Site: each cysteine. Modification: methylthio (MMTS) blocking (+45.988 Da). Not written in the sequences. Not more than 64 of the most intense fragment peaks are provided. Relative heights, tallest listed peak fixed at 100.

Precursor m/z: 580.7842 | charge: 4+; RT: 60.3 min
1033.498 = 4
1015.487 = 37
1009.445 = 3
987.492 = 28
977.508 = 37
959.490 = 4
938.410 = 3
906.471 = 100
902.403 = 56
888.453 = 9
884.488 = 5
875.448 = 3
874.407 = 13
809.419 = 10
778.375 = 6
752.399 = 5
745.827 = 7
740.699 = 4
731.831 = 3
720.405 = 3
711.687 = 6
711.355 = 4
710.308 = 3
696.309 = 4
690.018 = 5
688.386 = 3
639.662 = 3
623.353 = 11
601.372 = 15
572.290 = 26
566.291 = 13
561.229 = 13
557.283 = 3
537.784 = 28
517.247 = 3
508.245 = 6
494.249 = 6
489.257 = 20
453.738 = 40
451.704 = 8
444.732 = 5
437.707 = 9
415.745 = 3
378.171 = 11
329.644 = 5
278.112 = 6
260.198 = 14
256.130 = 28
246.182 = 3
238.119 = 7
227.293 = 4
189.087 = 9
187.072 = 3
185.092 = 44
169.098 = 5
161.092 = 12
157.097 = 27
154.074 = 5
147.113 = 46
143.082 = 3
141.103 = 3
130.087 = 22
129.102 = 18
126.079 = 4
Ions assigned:
mz,ion
129.102,y1-H2O
130.087,y1-NH3
147.113,y1
161.092,a2
189.087,b2
246.182,y2
415.745,y8^2
710.308,b14^2
711.355,y21^3
711.687,y21^3+i
745.827,b15^2
884.488,y9-NH3
Proposed peptides:
#1 TSSETSSHPPGTIVAPM[+15.9949]AGLVVK with a calcium ion in place of two protons (+37.947 Da) (unlocalised) (very low, 30%)
#2 other (medium, 70%)
Measured neutral mass: 2319.108 Da

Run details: The sample originates from Arabidopsis thaliana. The sample: strain: Col-0; material: seedlings, 7-day-old; extract: streptavidin pull-down of biotinylated proteins, on-bead trypsin digest. The protease here was trypsin. Which instrument and fragmentation? Orbitrap Exploris 480 and HCD.